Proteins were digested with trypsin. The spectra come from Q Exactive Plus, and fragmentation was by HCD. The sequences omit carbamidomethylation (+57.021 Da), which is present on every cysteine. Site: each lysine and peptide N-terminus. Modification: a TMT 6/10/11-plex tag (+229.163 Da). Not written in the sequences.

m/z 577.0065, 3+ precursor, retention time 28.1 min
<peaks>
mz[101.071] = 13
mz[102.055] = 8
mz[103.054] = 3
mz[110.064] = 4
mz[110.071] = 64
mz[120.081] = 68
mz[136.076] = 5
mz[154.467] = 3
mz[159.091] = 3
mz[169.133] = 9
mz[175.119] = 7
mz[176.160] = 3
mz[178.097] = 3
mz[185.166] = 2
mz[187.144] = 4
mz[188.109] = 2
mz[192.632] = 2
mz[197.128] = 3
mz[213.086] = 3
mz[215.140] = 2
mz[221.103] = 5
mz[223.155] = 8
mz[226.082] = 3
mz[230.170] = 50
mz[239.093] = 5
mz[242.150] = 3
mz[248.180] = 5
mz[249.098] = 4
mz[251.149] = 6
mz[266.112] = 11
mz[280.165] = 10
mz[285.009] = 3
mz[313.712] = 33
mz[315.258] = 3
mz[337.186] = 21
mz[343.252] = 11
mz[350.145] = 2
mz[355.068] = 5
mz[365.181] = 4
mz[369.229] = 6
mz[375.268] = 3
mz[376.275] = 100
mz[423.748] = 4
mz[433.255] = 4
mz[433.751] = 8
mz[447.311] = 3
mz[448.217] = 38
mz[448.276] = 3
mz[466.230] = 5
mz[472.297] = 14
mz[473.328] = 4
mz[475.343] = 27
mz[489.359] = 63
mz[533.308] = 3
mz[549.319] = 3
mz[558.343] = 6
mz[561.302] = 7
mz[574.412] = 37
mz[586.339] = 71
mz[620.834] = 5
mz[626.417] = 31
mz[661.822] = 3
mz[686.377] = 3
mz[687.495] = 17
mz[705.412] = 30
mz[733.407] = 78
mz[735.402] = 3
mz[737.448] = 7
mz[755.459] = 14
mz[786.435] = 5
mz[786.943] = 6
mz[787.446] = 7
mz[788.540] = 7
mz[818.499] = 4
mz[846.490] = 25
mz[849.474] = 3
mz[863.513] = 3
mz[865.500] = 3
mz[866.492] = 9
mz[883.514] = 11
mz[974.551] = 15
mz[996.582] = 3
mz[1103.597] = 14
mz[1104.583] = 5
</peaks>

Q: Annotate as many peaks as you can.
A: 376.275: y1 +K | 489.359: y2 +L | 626.417: y3 +H | 313.712: y3++ | 755.459: y4 +E | 883.514: y5 +Q | 343.252: b1 +L | 472.297: b2 +E | 586.339: b3 +N | 733.407: b4 +F | 846.490: b5 +I | 974.551: b6 +Q | 1103.597: b7 +E | 620.834: b8++ +H | 737.448: y4-H2O | 369.229: y4-H2O++ | 865.500: y5-H2O | 866.492: y5-NH3 | 433.255: y5-H2O++ | 433.751: y5-NH3++ | 315.258: a1 | 558.343: a3 | 705.412: a4 | 818.499: a5 | 223.155: int(HL-CO) | 242.150: int(IQ) | 251.149: int(HL) | 101.071: imm. Q | 102.055: imm. E | 110.071: imm. H | 120.081: imm. F | 230.170: intact tag

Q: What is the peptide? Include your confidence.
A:
* LENFIQEHLK, very high, 99%

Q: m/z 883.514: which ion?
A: The peak at m/z 883.514 is assigned to y5, which represents the last 5 residues (QEHLK), charge 1+.

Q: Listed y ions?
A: y1, y2, y3, y4 and y5.